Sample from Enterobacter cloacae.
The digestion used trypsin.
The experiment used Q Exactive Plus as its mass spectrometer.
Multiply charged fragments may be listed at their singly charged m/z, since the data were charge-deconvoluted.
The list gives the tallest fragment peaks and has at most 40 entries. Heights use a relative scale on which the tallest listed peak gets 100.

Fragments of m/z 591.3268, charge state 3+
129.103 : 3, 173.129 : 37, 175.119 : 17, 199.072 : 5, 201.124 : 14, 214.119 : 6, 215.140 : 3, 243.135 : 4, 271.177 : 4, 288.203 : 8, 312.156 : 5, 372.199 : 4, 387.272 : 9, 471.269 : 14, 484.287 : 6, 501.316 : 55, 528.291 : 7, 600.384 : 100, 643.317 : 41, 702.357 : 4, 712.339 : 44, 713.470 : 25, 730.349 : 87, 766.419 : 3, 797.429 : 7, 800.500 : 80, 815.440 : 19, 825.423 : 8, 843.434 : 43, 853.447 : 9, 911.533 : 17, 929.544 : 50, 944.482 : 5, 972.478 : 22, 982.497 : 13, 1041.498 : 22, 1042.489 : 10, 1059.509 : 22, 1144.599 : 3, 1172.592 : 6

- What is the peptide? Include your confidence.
  RNTVGDSLESLVNVLR
P(correct): 99%

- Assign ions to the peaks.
  173.13	internal-TV-CO
175.12	y1
201.12	internal-TV
214.12	internal-VN
215.14	internal-LE-CO
243.14	internal-LE
271.18	y2-NH3
288.20	y2
372.20	b3
387.27	y3
471.27	b4
484.29	y4-NH3
501.32	y4
528.29	b5
600.38	y5
643.32	b6
702.36	a7
712.34	b7-H2O
713.47	y6
730.35	b7
800.50	y7
815.44	a8
825.42	b8-H2O
843.43	b8
911.53	y8-H2O
929.54	y8
944.48	a9
972.48	b9
1041.50	b10-H2O
1042.49	b10-NH3
1059.51	b10
1144.60	a11
1172.59	b11

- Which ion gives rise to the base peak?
  Peak m/z 600.384 -> y5: the last 5 residues (VNVLR), charge 1+.

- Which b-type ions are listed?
  b3, b4, b5, b6, b7, b8, b9, b10 and b11.